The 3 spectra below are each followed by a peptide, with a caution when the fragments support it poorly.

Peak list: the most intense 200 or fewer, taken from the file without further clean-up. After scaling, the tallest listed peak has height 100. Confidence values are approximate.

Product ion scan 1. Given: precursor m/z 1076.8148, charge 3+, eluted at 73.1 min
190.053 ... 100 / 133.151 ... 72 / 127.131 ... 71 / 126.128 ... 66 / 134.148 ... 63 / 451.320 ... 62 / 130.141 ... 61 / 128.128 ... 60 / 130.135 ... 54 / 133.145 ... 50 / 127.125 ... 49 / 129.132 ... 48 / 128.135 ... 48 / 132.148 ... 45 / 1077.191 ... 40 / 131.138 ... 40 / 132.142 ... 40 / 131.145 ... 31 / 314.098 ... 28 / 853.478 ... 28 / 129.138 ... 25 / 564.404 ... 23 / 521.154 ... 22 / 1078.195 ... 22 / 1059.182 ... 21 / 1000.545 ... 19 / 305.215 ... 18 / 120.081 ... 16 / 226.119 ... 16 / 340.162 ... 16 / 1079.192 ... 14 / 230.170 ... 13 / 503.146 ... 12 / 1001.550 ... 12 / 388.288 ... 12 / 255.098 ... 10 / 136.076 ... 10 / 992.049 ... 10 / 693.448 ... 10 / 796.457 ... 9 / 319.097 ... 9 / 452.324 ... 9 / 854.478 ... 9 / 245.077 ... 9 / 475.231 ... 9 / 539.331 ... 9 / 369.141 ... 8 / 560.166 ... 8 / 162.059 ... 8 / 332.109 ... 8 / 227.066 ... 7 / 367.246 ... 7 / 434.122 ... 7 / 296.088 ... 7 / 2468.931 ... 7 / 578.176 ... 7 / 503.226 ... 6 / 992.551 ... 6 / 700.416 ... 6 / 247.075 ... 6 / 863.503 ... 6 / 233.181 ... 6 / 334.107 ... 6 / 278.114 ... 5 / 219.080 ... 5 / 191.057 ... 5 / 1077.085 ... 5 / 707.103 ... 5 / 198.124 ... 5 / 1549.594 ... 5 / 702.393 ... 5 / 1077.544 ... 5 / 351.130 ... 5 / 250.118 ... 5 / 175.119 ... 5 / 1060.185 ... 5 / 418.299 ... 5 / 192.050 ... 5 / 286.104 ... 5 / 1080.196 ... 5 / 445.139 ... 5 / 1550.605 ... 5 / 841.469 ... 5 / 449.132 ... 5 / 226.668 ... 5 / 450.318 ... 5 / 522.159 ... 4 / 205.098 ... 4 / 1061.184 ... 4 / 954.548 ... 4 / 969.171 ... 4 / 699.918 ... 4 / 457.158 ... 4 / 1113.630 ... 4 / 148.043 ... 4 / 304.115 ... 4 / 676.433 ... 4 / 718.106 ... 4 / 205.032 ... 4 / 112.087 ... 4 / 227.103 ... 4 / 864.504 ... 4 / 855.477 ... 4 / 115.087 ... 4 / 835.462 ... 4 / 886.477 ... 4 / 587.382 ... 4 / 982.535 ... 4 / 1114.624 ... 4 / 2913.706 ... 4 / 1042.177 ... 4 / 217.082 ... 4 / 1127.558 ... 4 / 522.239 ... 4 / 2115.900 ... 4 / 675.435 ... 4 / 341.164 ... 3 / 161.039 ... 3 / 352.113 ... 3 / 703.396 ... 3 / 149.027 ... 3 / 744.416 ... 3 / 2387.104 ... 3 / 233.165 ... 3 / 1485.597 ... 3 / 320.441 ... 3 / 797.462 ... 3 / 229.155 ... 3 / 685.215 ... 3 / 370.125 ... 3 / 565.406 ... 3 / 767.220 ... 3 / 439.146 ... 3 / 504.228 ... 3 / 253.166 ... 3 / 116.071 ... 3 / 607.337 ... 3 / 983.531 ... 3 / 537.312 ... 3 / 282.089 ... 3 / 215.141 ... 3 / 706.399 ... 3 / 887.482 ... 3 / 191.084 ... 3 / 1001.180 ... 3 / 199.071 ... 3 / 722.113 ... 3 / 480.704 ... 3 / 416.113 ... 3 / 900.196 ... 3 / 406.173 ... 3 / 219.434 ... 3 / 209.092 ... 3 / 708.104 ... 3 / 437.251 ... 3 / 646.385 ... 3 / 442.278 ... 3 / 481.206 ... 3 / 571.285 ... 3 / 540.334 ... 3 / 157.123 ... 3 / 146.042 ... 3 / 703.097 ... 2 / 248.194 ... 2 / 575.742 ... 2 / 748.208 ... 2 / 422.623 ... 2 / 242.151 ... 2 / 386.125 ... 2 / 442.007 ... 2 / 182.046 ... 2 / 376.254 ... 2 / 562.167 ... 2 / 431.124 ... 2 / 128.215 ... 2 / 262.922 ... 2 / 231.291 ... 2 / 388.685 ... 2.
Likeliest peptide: (ac)-M(ox)EDSMDM(ox)DMSPLRPQNYLFGCELK(tmtpro)
Estimated confidence: possible, 50%
Not ruled out: (ac)-M(ox)EDSMDMDM(ox)SPLRPQNYLFGCELK(tmtpro), possible, 45%
Localization is not certain.
Taxon: Homo sapiens
Identified fragments (first sequence): b1 = 190.053, reporter ion = 133.151, reporter ion = 127.131, reporter ion = 126.128, reporter ion = 134.148, y1 = 451.320, reporter ion = 130.141, reporter ion = 128.128, reporter ion = 130.135, reporter ion = 133.145, reporter ion = 127.125, reporter ion = 129.132, reporter ion = 128.135, reporter ion = 132.148, reporter ion = 131.138, reporter ion = 132.142, reporter ion = 131.145, int(EDS-H2O) = 314.098, y5 = 853.478, reporter ion = 129.138, y2 = 564.404, b4 = 521.154, y6 = 1000.545, tag ion = 305.215, F immonium = 120.081, int(PQ) = 226.119, int(PQN) = 340.162, b4-H2O = 503.146, y6 M+1 = 1001.550, b2-CH4SO = 255.098, Y immonium = 136.076, y3 = 693.448, y4 = 796.457, b2 = 319.097, y1 M+1 = 452.324, y5 M+1 = 854.478, int(ED) = 245.077, a1 = 162.059, int(EDS) = 332.109, int(ED-H2O) = 227.066, int(PLR) = 367.246, b3 = 434.122, int(PQNY) = 503.226, int(MD) = 247.075, int(DSM) = 334.107, int(NY) = 278.114, int(SM) = 219.080, b1 M+1 = 191.057, int(PQ-CO) = 198.124, b13-CH4SO = 1549.594, int(NY-CO) = 250.118, b13-CH4SO M+1 = 1550.605, int(DSMD) = 449.132, b4 M+1 = 522.159, int(FG) = 205.098, b4-CH4SO = 457.158, y7 = 1113.630, R-NH3 immonium = 112.087, y5 M+2 = 855.477, y5-H2O = 835.462, y12++ = 886.477, y6-H2O = 982.535, y7 M+1 = 1114.624, int(ED-CO) = 217.082, y3-H2O = 675.435, int(PQN) M+1 = 341.164, int(GC) = 161.039, y4 M+1 = 797.462, b3-CH4SO = 370.125, y2 M+1 = 565.406, b6 = 767.220, int(PQNY) M+1 = 504.228, y6-H2O M+1 = 983.531, int(PLRPQN) = 706.399, int(SM-CO) = 191.084, b3-H2O = 416.113, int(QNY) = 406.173

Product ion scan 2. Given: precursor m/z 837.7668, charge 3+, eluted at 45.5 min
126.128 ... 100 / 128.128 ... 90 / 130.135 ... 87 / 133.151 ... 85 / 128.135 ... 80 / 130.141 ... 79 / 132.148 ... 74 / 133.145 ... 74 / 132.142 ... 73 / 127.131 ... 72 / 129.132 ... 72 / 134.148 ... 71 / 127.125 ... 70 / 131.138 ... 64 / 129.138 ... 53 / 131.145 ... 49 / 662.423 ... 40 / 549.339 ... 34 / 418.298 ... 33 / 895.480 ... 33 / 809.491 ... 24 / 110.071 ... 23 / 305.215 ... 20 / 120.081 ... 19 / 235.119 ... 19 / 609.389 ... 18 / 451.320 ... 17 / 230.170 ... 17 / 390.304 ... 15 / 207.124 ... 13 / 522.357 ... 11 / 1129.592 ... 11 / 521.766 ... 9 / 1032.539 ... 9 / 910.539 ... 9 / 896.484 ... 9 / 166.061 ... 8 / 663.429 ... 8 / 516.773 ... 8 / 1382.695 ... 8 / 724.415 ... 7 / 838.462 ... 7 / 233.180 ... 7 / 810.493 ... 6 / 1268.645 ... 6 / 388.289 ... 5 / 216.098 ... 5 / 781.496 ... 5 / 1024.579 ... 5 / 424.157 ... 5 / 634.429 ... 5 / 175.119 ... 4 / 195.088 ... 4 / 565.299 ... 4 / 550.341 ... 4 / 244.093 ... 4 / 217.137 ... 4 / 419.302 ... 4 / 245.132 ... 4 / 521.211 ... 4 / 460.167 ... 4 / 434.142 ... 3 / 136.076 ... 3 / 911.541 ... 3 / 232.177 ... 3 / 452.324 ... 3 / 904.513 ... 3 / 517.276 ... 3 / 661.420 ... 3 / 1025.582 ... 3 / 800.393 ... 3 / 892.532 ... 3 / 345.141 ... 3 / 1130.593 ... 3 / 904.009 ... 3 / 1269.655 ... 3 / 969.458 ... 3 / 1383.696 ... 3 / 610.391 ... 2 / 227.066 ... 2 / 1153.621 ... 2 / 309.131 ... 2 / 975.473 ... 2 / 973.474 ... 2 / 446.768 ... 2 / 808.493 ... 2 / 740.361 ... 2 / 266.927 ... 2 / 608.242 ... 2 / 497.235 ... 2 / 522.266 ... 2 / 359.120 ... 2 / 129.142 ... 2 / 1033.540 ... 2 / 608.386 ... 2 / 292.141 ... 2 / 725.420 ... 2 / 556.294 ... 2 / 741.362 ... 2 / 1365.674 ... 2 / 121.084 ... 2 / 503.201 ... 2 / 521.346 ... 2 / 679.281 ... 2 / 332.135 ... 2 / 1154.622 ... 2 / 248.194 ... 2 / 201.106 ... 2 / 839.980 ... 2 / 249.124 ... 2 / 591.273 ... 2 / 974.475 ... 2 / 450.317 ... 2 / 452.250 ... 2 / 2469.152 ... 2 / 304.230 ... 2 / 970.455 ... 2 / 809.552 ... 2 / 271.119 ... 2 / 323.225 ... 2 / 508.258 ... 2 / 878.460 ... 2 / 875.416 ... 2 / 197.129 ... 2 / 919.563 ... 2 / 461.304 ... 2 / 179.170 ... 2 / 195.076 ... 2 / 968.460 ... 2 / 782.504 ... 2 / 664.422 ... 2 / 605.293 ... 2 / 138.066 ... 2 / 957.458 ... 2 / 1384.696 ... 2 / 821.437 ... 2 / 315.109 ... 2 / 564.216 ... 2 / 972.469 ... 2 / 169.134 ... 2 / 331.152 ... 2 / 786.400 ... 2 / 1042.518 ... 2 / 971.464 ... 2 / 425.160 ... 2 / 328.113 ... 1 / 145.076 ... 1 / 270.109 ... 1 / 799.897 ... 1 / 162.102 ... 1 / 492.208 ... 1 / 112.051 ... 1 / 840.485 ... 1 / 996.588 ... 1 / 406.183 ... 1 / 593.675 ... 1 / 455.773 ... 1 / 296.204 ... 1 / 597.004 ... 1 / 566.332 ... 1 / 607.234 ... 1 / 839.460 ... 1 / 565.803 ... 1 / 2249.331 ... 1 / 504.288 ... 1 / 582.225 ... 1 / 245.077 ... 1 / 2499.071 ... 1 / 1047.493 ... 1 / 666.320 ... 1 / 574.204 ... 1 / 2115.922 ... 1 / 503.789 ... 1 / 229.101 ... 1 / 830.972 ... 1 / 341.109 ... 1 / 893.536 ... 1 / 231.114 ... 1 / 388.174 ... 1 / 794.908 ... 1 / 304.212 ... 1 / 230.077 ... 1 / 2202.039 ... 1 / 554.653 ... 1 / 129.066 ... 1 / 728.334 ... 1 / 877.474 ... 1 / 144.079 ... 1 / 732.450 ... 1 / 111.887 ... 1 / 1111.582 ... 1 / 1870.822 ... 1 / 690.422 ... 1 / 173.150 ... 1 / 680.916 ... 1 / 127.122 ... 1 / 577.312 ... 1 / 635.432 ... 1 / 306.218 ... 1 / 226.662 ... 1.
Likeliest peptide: (tmtpro)-IMLFTNEDNPHGNDSAK(tmtpro)
Estimated confidence: confident, 99%
Modifications: a TMTpro tag on the N-terminus and a TMTpro tag on K17; Mass error: +2.6 ppm; Bond coverage: 15 of 16; Taxon: Homo sapiens
Identified fragments: reporter ion = 126.128, reporter ion = 128.128, reporter ion = 130.135, reporter ion = 133.151, reporter ion = 128.135, reporter ion = 130.141, reporter ion = 132.148, reporter ion = 133.145, reporter ion = 132.142, reporter ion = 127.131, reporter ion = 129.132, reporter ion = 134.148, reporter ion = 127.125, reporter ion = 131.138, reporter ion = 129.138, reporter ion = 131.145, b3 = 662.423, b2 = 549.339, b1 = 418.298, y6 = 895.480, b4 = 809.491, H immonium = 110.071, tag ion = 305.215, F immonium = 120.081, int(PH) = 235.119, y3 = 609.389, y1 = 451.320, a1 = 390.304, int(PH-CO) = 207.124, y2 = 522.357, y8 = 1129.592, y7 = 1032.539, b5 = 910.539, y6 M+1 = 896.484, b3 M+1 = 663.429, y7++ = 516.773, b9 = 1382.695, y4 = 724.415, b4 M+1 = 810.493, b8 = 1268.645, int(TN) = 216.098, a4 = 781.496, b6 = 1024.579, int(HGND) = 424.157, a3 = 634.429, int(HG) = 195.088, y8++ = 565.299, b2 M+1 = 550.341, int(NE) = 244.093, int(ML-CO) = 217.137, b1 M+1 = 419.302, int(ML) = 245.132, int(PHGND) = 521.211, int(TNED) = 460.167, b5 M+1 = 911.541, y1 M+1 = 452.324, y7++ M+1 = 517.276, b6 M+1 = 1025.582, b11-NH3++ = 800.393, b5-H2O = 892.532, int(TNE) = 345.141, y8 M+1 = 1130.593, b8 M+1 = 1269.655, b9 M+1 = 1383.696, y3 M+1 = 610.391, int(ED-H2O) = 227.066, b7 = 1153.621, int(HGN) = 309.131, int(PHGNDS) = 608.242, int(NED) = 359.120, reporter ion = 129.142, y7 M+1 = 1033.540, int(PHG) = 292.141, y4 M+1 = 725.420, y8-H2O++ = 556.294, b9-NH3 = 1365.674, F immonium M+1 = 121.084, a2 = 521.346, b7 M+1 = 1154.622, int(FT) = 249.124, y7-NH3++ = 508.258, y6-NH3 = 878.460, a4 M+1 = 782.504, b9 M+2 = 1384.696, y5-NH3 = 821.437, int(HGND) M+1 = 425.160, b11-H2O++ = 799.897, int(FTNE) = 492.208, a6 = 996.588, int(NPHG) = 406.183, y8++ M+1 = 565.803, int(ED) = 245.077, y16++ = 1047.493, int(NED-H2O) = 341.109, b5-H2O M+1 = 893.536, int(FT-H2O) = 231.114, int(DN) = 230.077, y6-H2O = 877.474, y8-H2O = 1111.582, reporter ion = 127.122, a3 M+1 = 635.432, tag ion M+1 = 306.218

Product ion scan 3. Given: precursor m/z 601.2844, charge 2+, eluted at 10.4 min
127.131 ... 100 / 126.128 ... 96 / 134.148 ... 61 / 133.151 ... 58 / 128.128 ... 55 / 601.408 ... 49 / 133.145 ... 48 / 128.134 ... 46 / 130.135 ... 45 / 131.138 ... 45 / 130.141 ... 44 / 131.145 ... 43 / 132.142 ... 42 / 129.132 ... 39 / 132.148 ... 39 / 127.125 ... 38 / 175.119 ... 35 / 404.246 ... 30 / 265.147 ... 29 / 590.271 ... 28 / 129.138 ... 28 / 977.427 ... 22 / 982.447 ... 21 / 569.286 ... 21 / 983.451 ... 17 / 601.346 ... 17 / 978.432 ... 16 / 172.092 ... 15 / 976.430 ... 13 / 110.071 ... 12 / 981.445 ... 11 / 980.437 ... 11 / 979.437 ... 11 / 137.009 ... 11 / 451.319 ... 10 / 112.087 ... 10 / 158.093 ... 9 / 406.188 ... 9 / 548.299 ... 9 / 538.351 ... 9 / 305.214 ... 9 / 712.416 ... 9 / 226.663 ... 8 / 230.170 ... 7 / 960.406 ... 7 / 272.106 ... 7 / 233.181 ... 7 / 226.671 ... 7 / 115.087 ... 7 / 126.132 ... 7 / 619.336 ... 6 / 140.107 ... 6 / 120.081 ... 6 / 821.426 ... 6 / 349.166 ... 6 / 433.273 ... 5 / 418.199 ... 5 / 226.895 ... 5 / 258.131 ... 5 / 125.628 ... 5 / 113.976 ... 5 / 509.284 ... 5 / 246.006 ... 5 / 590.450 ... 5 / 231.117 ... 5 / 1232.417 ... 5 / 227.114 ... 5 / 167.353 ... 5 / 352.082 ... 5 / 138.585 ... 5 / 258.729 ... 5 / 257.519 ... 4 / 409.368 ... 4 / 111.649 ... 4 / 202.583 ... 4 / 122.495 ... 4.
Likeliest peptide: (tmtpro)-GADASM(ox)ACR
Estimated confidence: probable, 90%
Modifications: a TMTpro tag on the N-terminus and oxidation on M6; Mass error: -0.8 ppm; Bond coverage: 5 of 8; Taxon: Homo sapiens
Identified fragments: reporter ion = 127.131, reporter ion = 126.128, reporter ion = 134.148, reporter ion = 133.151, reporter ion = 128.128, reporter ion = 133.145, reporter ion = 128.134, reporter ion = 130.135, reporter ion = 131.138, reporter ion = 130.141, reporter ion = 131.145, reporter ion = 132.142, reporter ion = 129.132, reporter ion = 132.148, reporter ion = 127.125, y1 = 175.119, y6-CH4SO = 590.271, reporter ion = 129.138, precursor-CH4SO++ = 569.286, R-NH3 immonium = 112.087, y1-NH3 = 158.093, b3 = 548.299, tag ion = 305.214, reporter ion = 126.132, b4 = 619.336, y3 = 349.166, b2 = 433.273

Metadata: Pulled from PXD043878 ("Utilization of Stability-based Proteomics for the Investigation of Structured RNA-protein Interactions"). Derived from Homo sapiens. LNCaP nuclear lysates treated with RNA ligands; SPROX, TPP or triple helix pulldown; iFASP digestion, TMT 16-plex labelling, offline C18 cleanup; LC-MS/MS on Orbitrap Exploris 480. Sample details: strain: LNCaP; material: nuclear lysate. Enzyme: trypsin. Acquisition details: instrument Orbitrap Exploris 480, fragmentation HCD.